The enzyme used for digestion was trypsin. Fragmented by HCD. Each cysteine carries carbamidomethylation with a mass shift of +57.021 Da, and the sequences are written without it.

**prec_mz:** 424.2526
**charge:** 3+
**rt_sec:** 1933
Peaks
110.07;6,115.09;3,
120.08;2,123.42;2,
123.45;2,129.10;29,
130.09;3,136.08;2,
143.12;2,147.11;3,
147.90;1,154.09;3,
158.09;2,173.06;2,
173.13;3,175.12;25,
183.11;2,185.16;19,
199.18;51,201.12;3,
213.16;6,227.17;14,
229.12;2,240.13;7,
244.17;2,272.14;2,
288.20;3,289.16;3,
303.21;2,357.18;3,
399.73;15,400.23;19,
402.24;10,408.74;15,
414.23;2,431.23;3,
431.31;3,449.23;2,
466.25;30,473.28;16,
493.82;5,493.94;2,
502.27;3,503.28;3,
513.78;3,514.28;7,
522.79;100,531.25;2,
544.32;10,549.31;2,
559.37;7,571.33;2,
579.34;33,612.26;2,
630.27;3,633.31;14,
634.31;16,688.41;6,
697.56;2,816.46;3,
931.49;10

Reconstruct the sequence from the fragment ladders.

Precursor m/z 424.2526, charge 3+, neutral mass 1269.736 Da.

Reading from the C-terminal end, the y series starts at water plus a proton (19.018):
y1 175.12: +156.10 = R
y2 303.21: +128.09 = K
y3 431.31: +128.10 = K
y4 559.37: +128.06 = Q
y5 688.41: +129.04 = E
y6 816.46: +128.05 = Q
y7 931.49: +115.03 = D
Gap between the last y ion and the whole peptide (MH+): 339.25 = residues not identified by this step

These singly charged ions give only part of the sequence: [gap 339.25]DQEQKKR.

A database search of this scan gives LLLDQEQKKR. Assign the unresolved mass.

The gap of 339.25 is LLL, calculated 339.252.
Its calculated mass is 1269.740 Da, and the precursor gives 1269.736.

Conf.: high, 99%
Marked peaks:
m/z 158.09: y1-NH3
m/z 175.12: y1
m/z 199.18: a2
m/z 201.12: internal LD-CO
m/z 227.17: b2
m/z 229.12: internal LD
m/z 303.21: y2
m/z 357.18: internal LDQ
m/z 399.73: y6-H2O++
m/z 400.23: y6-NH3++
m/z 408.74: y6++
m/z 431.31: y3
m/z 466.25: y7++
m/z 513.78: y8-H2O++
m/z 514.28: y8-NH3++
m/z 522.79: y8++
m/z 559.37: y4
m/z 579.34: y9++
m/z 688.41: y5
m/z 816.46: y6
m/z 931.49: y7